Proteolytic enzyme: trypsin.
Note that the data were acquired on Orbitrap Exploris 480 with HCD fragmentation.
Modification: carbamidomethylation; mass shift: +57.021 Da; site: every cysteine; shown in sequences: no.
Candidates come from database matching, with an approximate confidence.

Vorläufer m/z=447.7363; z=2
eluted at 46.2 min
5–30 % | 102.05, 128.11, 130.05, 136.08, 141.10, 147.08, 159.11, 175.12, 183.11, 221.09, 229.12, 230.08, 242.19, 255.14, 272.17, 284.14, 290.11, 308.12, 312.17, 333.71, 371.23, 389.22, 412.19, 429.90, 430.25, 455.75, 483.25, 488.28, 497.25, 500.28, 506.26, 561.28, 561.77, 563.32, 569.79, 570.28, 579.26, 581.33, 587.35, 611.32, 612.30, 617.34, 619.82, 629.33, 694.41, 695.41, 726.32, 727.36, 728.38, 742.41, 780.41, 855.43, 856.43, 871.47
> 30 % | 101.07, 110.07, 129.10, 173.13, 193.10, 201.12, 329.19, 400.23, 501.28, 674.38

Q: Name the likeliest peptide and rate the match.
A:
- GYSVVVDR | secure, 99%

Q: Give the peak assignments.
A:
136.08  Y immonium
175.12  y1
193.10  a2
221.09  b2
290.11  b3-H2O
308.12  b3
389.22  y3
488.28  y4
506.26  b5
587.35  y5
674.38  y6
Likely interfering peptide: EVIKEIQTAGPR (3+), giving b2 229.12, y2 272.17, y3 329.19, y4 400.23, y5 501.28, y6 629.33, y8 871.47